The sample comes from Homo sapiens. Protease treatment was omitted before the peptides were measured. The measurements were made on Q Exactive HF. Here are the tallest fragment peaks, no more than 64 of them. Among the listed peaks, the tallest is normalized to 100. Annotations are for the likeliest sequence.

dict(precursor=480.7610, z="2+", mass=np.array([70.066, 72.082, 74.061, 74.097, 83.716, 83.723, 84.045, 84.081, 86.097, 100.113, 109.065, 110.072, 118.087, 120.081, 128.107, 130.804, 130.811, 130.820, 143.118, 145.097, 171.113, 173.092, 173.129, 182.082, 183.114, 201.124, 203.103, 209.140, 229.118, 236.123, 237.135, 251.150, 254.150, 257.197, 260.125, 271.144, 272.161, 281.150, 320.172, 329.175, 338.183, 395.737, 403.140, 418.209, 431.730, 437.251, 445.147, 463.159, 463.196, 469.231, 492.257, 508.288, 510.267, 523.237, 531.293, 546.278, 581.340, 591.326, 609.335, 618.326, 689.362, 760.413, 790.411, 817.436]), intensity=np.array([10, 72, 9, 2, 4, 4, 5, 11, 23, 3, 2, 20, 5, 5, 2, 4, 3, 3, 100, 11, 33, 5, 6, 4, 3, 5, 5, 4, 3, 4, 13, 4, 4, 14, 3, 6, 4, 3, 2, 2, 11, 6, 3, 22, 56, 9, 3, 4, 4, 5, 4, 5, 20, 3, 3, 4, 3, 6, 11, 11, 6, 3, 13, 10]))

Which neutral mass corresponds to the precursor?
Using (m/z − 1.00728) × 2, the mass is 959.507 Da.

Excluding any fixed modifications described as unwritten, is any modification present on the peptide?
No, none.

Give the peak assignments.
- y1, 182.082
- y2, 281.150
- y3, 418.209
- y4, 531.293
- y5, 618.326
- y6, 689.362
- y7, 790.411
- b2, 171.113
- b3, 272.161
- b3-H2O, 254.150
- a2, 143.118
- internal-TA-CO, 145.097
- internal-TA, 173.092
- internal-VT-CO, 173.129
- internal-VT-H2O, 183.114
- internal-VT, 201.124
- internal-HV-CO, 209.140
- internal-HV, 237.135
- internal-IH, 251.150
- internal-TAS, 260.125
- internal-SIH-H2O, 320.172
- internal-SIH, 338.183
- internal-SIHV, 437.251
- imm(V), 72.082
- imm(T), 74.061
- imm(L/I), 86.097
- imm(H), 110.072

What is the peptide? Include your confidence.
#1 AVTASIHVY: 99%

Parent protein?
DNA polymerase delta subunit 3 (POLD3, Q15054), residues 93 to 101.

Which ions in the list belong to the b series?
b2 and b3.

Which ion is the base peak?
m/z: 143.118 | Ion: a2 | Description: the first 2 residues (AV), charge 1+, minus CO

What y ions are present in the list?
y1, y2, y3, y4, y5, y6 and y7.